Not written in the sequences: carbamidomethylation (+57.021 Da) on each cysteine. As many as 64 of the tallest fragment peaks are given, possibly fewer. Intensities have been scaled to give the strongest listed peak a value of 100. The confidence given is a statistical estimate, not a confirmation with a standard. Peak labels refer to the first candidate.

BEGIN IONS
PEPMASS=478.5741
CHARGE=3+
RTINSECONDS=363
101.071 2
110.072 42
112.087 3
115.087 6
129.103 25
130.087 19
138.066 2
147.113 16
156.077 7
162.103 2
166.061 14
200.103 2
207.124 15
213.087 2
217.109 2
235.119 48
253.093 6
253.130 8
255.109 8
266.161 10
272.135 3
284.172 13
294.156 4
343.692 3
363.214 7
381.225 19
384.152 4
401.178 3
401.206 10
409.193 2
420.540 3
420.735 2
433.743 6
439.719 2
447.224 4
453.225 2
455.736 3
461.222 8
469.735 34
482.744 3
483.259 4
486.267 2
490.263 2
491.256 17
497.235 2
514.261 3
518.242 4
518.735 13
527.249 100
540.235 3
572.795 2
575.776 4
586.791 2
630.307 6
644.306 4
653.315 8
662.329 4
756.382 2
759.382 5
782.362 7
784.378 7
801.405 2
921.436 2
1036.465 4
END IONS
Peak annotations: y1 147.113; y2 284.172; y3 381.225; b2 272.135; b3 401.178; b4 514.261; b6 801.405; b6²⁺ 401.206; b7²⁺ 469.735; b8²⁺ 527.249; b9²⁺ 575.776; b10²⁺ 644.306; y1-H2O 129.103; y1-NH3 130.087; y2-H2O 266.161; y3-H2O 363.214; b2-NH3 255.109; b3-NH3 384.152; b4-NH3 497.235; b6-NH3 784.378; b7-NH3 921.436; b7-NH3²⁺ 461.222; b8-NH3 1036.465; b8-H2O²⁺ 518.242; b8-NH3²⁺ 518.735; a4 486.267; internal PH-CO 207.124; internal DP 213.087; internal PH 235.119; internal HD 253.093; internal RHD 409.193; internal MRHD 540.235; imm H 110.072; imm R-NH3 112.087
Sequences that fit:
#1 DREIMRHDPHK [0.99]
Chemical formula: C59H96N22O18S
Monoisotopic mass: 1432.6994 Da
Precursor mass error: +0.8 ppm
Cleavages seen: 8 of 10
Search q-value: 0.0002
Source protein: NADH dehydrogenase [ubiquinone] flavoprotein 1, mitochondrial (Ndufv1, Q91YT0)
Residues: 127-137
Species: Mus musculus
Residues the ladder does not order: D1-R2, M5-R6

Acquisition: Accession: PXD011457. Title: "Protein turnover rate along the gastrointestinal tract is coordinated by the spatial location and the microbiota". The sample is from Mus musculus. Peptides were generated by digestion with trypsin. The technique used to fragment the peptides was HCD.